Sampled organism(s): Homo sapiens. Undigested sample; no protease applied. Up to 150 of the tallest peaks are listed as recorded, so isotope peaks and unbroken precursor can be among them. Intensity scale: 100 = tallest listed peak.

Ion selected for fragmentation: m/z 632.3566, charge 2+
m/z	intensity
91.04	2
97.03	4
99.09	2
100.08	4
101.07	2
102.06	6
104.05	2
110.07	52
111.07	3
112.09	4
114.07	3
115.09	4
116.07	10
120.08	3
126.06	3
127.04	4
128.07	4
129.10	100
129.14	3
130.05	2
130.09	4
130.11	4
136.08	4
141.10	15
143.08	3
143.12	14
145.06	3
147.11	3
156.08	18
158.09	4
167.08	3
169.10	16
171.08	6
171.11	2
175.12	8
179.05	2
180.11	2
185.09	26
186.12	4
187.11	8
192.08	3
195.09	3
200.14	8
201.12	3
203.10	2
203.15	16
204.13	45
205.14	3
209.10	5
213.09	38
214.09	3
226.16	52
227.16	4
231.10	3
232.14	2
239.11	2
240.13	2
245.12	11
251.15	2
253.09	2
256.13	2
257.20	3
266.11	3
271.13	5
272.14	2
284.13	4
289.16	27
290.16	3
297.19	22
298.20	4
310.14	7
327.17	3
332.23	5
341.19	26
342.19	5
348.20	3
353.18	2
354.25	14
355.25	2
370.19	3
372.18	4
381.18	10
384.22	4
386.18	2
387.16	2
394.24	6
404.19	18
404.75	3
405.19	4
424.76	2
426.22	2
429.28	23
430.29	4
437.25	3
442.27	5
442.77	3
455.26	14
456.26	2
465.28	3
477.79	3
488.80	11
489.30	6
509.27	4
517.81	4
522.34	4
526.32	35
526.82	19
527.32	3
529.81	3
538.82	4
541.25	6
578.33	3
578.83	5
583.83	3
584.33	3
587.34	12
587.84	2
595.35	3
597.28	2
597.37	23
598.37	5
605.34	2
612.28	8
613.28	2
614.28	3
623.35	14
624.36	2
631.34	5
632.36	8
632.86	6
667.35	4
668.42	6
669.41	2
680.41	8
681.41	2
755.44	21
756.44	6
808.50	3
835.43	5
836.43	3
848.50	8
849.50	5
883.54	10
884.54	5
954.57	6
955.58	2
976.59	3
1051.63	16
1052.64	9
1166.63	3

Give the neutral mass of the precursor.
1262.699 Da, calculated as (m/z − 1.00728) × 2.

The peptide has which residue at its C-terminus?
That is glycine (G).

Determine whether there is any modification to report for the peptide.
No modifications to list.

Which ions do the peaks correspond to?
204.13 y2 +KG | 332.23 y3 +K | 429.28 y4 +P | 597.37 y6 +PA | 755.44 y8 +SA | 883.54 y9 +K | 442.27 y9++ | 954.57 y10 +A | 477.79 y10++ | 1051.63 y11 +P | 526.32 y11++ | 583.83 y12++ +D | 213.09 b2 +PD | 310.14 b3 +P | 381.18 b4 +A | 509.27 b5 +K | 667.35 b7 +SA | 835.43 b9 +PA | 186.12 y2-H2O | 187.11 y2-NH3 | 517.81 y11-NH3++ | 185.09 a2 | 353.18 a4 | 623.35 precursor-H2O++ | 632.36 precursor++ | 240.13 int. APA | 256.13 int. SAP | 284.13 int. DPA | 297.19 int. PAK | 327.17 int. SAPA | 354.25 int. PKK | 384.22 int. PAKS | 394.24 int. PAPK | 455.26 int. PAKSA | 522.34 int. PAPKK | 205.14 y2 M+1 | 214.09 b2 M+1 | 298.20 int. PAK M+1 | 355.25 int. PKK M+1 | 430.29 y4 M+1 | 456.26 int. PAKSA M+1 | 526.82 y11++ M+1 | 527.32 y11++ M+2 | 584.33 y12++ M+1 | 598.37 y6 M+1 | 756.44 y8 M+1 | 836.43 b9 M+1 | 884.54 y9 M+1 | 955.58 y10 M+1 | 1052.64 y11 M+1

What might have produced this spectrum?
PDPAKSAPAPKKG
Reliability: 99%

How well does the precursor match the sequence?
The computed m/z is 632.3564; the error is therefore +0.3 ppm.

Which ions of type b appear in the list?
b2, b3, b4, b5, b7 and b9.

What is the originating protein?
Histone H2B type 1-H (H2BC9, Q93079), residues 2 to 14; number of other genes with the same peptide: 2.